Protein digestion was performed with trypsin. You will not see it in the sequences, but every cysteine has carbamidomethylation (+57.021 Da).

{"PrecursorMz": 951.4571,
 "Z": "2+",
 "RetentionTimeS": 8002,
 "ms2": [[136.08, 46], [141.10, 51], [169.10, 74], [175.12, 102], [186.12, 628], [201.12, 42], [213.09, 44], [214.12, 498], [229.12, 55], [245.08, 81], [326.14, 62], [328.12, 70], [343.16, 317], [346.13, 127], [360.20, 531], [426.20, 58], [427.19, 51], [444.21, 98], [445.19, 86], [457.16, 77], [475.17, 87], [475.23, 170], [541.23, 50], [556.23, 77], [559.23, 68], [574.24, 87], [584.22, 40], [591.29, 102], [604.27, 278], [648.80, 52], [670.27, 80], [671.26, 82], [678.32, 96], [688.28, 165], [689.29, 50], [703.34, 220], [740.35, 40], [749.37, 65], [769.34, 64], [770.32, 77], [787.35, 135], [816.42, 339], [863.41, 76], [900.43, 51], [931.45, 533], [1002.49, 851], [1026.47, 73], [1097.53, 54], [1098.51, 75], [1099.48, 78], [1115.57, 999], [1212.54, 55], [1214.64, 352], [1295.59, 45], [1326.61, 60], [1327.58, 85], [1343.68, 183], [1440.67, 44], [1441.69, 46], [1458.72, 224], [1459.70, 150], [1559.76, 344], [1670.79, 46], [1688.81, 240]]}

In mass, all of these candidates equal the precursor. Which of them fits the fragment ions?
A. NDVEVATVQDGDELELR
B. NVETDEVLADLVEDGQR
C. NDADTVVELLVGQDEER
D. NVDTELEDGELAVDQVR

Answer: B

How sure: 99%
Peak assignments:
175.12,y1
186.12,a2
201.12,internal VE-CO
214.12,b2
229.12,internal VE
245.08,internal DE
326.14,b3-NH3
328.12,internal ETD-H2O
343.16,b3
346.13,internal ETD
360.20,y3
426.20,b4-H2O
427.19,b4-NH3
444.21,b4
445.19,internal VETD
475.17,internal ETDE
475.23,y4
541.23,b5-H2O
559.23,b5
604.27,y5
670.27,b6-H2O
671.26,b6-NH3
688.28,b6
703.34,y6
769.34,b7-H2O
770.32,b7-NH3
787.35,b7
816.42,y7
900.43,b8
931.45,y8
1002.49,y9
1115.57,y10
1214.64,y11
1343.68,y12
1441.69,y13-NH3
1458.72,y13
1559.76,y14
1670.79,y15-H2O
1688.81,y15